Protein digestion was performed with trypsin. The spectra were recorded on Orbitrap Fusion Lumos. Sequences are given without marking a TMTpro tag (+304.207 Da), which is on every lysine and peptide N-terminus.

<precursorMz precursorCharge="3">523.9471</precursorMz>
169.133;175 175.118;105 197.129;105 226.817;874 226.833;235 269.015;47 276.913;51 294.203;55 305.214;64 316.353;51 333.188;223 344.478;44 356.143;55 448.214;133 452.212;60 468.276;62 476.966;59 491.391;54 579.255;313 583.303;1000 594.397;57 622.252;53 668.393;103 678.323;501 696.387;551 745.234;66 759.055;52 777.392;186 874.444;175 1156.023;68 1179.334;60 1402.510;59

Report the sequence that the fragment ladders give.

At charge 3+, a precursor m/z of 523.9471 gives a neutral mass of 1568.819 Da.

From a start of water plus a proton (19.018), the y ions read from the C-terminal end:
y1 175.118: +156.100 = R
y3 333.188: +158.070 = a gap that fits A + S, or G + T (order open)
y4 448.214: +115.026 = D
y5 579.255: +131.041 = M
y6 678.323: +99.068 = V
y7 777.392: +99.069 = V
y8 874.444: +97.052 = P
Whole peptide (MH+) minus the last y ion: 695.38 = a gap that this step does not resolve

b ladder as read from the N-terminus, with a proton (1.007) as the base:
b1 468.276: +467.269 = Y with the terminal +304.21
b2 583.303: +115.027 = D
b3 696.387: +113.084 = L/I

The steps fix YDLPVVMD{158.070}R, where a mass stands for residues that they leave open. I and L are not distinguished.

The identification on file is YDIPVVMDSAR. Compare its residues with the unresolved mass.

- SA: calculated 158.069, observed 158.070
Its calculated mass is 1568.819 Da, and the precursor gives 1568.819.

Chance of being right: 99%
Labelled peaks:
169.133,PV-CO internal
175.118,y1
197.129,PV internal
305.214,whole tag
333.188,y3
448.214,y4
468.276,b1
579.255,y5
583.303,b2
668.393,a3
678.323,y6
696.387,b3
777.392,y7
874.444,y8